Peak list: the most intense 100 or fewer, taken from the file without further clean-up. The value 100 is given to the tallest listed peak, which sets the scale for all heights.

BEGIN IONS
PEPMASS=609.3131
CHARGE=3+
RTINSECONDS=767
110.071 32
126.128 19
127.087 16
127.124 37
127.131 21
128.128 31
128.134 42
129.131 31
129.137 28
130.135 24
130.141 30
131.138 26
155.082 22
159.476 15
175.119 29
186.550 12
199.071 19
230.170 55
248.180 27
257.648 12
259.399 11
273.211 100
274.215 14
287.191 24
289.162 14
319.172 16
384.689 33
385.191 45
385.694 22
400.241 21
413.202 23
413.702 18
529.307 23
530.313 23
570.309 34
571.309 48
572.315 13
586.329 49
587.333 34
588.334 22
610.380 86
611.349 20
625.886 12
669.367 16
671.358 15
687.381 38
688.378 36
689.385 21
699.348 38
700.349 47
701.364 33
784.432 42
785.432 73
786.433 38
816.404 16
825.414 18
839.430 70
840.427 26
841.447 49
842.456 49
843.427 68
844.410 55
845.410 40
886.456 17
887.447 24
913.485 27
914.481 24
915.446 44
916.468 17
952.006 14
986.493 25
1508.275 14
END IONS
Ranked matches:
1. [+229.1629]-GP[+15.9949]P[+15.9949]GESGAAGPTGPIGSR, 0.75
Peak labels: 126.128 reporter ion | 127.124 reporter ion | 127.131 reporter ion | 128.128 reporter ion | 128.134 reporter ion | 129.131 reporter ion | 129.137 reporter ion | 130.135 reporter ion | 130.141 reporter ion | 131.138 reporter ion | 175.119 y1 | 230.170 whole tag | 287.191 b1 | 319.172 y3 | 400.241 b2 | 529.307 y5 | 570.309 b4 | 586.329 y6 | 587.333 y6 isotope | 588.334 y6 2nd isotope | 669.367 y7-H2O | 671.358 a5 | 687.381 y7 | 699.348 b5 | 784.432 y8 | 841.447 y9 | 842.456 y9 isotope

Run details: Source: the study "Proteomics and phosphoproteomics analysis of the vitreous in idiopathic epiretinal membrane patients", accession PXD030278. Sample species: Homo sapiens. Vitreous lysed with protease and phosphatase inhibitors, acetone-precipitated, trypsin-digested, TMT-labelled, high-pH RP fractionated into 9 fractions, IMAC phosphopeptide enrichment; nanoLC-MS/MS on Orbitrap Exploris 480 with FAIMS, DDA HCD. The peptides result from digestion with trypsin. The measurements used Orbitrap Exploris 480 as the mass spectrometer and HCD for fragmentation.